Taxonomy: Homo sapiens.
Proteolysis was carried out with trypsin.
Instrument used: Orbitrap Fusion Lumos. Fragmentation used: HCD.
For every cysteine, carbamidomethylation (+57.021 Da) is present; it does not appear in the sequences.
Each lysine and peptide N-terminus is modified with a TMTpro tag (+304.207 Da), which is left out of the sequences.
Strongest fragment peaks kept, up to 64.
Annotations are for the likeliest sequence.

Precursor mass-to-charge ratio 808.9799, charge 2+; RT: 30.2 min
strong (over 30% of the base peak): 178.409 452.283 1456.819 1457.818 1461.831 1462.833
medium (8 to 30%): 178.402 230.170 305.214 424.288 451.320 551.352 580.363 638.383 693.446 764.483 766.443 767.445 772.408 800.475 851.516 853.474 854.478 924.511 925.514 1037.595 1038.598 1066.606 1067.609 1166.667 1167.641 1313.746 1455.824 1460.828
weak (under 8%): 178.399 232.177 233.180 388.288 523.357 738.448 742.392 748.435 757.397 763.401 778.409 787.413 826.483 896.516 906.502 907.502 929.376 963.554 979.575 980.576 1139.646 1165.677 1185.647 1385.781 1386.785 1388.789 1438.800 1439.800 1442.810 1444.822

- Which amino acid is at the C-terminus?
  Residue: lysine (K).

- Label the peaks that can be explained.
  whole tag = 305.214, a1 = 424.288, y1 = 451.320, b1 = 452.283, a2 = 523.357, b2 = 551.352, y2 = 580.363, b3 = 638.383, y3 = 693.446, a4 = 738.448, b4-H2O = 748.435, y4 = 764.483, b4 = 766.443, y5 = 851.516, b5 = 853.474, a6 = 896.516, b6-H2O = 906.502, b6-H2O M+1 = 907.502, b6 = 924.511, y6 = 979.575, y6 M+1 = 980.576, b7 = 1037.595, y7 = 1066.606, y8 = 1165.677

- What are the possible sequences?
  1. FVSQSALEK | 0.99

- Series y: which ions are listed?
  y1, y2, y3, y4, y5, y6, y7 and y8.

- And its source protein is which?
  Bifunctional glutamate/proline--tRNA ligase (EPRS1, P07814), residues 1081 to 1089.

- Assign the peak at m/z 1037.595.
  The signal at m/z 1037.595 corresponds to b7, namely the first 7 residues (FVSQSAL), charge 1+.